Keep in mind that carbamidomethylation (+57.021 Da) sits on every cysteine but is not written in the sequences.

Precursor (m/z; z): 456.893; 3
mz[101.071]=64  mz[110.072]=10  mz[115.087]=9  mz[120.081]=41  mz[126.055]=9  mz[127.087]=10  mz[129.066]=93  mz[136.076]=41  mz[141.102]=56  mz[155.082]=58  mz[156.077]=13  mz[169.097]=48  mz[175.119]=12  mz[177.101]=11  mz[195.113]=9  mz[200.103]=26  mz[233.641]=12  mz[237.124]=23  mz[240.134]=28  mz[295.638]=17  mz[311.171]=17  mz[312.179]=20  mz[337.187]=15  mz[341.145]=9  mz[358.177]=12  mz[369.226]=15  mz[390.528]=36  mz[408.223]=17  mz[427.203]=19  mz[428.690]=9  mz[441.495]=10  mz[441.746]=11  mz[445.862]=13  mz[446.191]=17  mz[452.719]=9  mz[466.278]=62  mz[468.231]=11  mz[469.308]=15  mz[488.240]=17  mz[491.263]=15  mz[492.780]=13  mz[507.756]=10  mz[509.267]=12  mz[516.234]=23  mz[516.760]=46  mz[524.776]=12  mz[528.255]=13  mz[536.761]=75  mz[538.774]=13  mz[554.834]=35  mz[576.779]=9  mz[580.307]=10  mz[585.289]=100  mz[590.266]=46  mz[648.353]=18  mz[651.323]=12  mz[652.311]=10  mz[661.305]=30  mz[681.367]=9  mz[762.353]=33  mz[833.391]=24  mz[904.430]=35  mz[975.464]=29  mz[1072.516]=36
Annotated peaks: 156.08 is y1 +H; 312.18 is y2 +R; 427.20 is y3 +D; 590.27 is y4 +Y; 295.64 is y4++; 661.31 is y5 +A; 762.35 is y6 +T; 833.39 is y7 +A; 904.43 is y8 +A; 452.72 is y8++; 975.46 is y9 +A; 488.24 is y9++; 1072.52 is y10 +P; 536.76 is y10++; 585.29 is y11++ +P; 390.53 is y11+++; 129.07 is b2 +GA; 200.10 is b3 +A; 528.26 is y10-NH3++; 576.78 is y11-NH3++; 101.07 is a2; 141.10 is int. AP-CO; 169.10 is int. AP; 195.11 is int. PP; 240.13 is int. AAP; 311.17 is int. PAAA; 337.19 is int. AAPP; 408.22 is int. PPAAA; 110.07 is H immonium; 136.08 is Y immonium
Leading candidate: GAAPPAAATAYDRH
Chance of being right: 99%
Molecular formula: C59H89N19O19
Calculated mass: 1367.6582 Da
Bonds covered: 12 of 13
From protein: Paired box protein Pax-5 (PAX5, Q02548)
Position in protein: 378-391
Measured neutral mass: 1367.657 Da
Order taken from the database: G1-A2

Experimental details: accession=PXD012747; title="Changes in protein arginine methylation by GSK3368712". Material from Homo sapiens was analysed. Urea lysis, reduction, alkylation, trypsin digestion, C18 desalting; immunoaffinity enrichment (MethylScan) with mono-methyl, asymmetric and symmetric dimethyl arginine motif antibodies; STAGE tip cleanup, secondary trypsin digest; label-free LC-MS/MS on Orbitrap Fusion Lumos. The protein sample was treated with trypsin for digestion. MS2 fragmentation method: HCD.